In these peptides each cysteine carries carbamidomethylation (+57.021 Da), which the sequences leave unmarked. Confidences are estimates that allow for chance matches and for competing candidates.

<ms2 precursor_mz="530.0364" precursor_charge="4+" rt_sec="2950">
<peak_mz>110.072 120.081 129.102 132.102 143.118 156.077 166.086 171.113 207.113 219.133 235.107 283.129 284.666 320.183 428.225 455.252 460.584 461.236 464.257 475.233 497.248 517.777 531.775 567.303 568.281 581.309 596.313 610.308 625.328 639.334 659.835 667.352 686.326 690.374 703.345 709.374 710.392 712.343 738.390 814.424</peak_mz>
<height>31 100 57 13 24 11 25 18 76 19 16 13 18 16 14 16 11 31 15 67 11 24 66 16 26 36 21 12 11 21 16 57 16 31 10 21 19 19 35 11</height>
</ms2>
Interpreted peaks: {"667.352": "b7", "129.102": "a2", "738.390": "b8", "690.374": "y13^2", "110.072": "imm(H)", "596.313": "b6", "219.133": "y2", "710.392": "a8", "428.225": "b4", "132.102": "y1", "460.584": "y13^3"}
Top hit: VGRDPAAAPATGNRNTHLVSL (fairly high)
Mods: none
Monoisotopic mass: 2116.1137 Da
Precursor error: +1.3 ppm
Share of listed intensity explained: 29%
Cleavages seen: 6 of 20
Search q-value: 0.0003
Protein's organism: Homo sapiens
Neutral mass: 2116.116 Da

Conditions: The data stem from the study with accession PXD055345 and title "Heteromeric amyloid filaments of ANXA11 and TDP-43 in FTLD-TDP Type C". Sample from Homo sapiens. Experimental condition: material: prefrontal cortex, sarkosyl-insoluble filament extract; clinical group: FTLD-TDP type C; extract: sarkosyl-insoluble, chymotrypsin digest; fraction: 3. Protease used: chymotrypsin. Instrument and fragmentation method: Q Exactive Plus, HCD.